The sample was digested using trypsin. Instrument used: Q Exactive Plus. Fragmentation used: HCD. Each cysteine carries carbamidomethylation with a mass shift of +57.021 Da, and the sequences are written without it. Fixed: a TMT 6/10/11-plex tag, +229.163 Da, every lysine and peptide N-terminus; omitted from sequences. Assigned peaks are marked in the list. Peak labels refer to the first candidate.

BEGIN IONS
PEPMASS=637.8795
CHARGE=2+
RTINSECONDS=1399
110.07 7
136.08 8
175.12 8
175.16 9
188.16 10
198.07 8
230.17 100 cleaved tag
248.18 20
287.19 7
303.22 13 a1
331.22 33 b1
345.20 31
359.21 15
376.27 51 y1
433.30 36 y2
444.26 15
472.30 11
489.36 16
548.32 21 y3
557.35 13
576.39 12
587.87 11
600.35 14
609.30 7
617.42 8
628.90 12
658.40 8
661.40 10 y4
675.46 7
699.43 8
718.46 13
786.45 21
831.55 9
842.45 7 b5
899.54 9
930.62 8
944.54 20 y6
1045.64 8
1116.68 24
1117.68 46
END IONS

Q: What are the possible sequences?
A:
  TPWLDGK (confidence 99%)

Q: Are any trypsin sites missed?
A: There are none.